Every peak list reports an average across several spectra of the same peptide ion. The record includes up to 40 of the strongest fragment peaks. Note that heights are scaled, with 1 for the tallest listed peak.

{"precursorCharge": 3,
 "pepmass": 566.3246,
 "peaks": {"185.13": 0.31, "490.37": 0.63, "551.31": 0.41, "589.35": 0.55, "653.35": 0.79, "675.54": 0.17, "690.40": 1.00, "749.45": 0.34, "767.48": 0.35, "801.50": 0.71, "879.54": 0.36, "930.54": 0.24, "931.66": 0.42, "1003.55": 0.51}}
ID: KLPEANIIQTVDSIR - 90%
Modified residues: none | Calculated mass: 1695.9519 Da | From protein: Multidrug resistance protein MdtC (mdtC, P76399) | Residues: 287-301 | Order not fixed by the main ion series: K1-N6, D12-R15
What each peak is: 490.37 -> y4 | 589.35 -> y5 | 690.40 -> y6 | 931.66 -> y8 | 653.35 -> b6 | 879.54 -> b8

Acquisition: Derived from Escherichia coli. Fragmentation | HCD. MS2 resolution: low (0.5 m/z tolerance).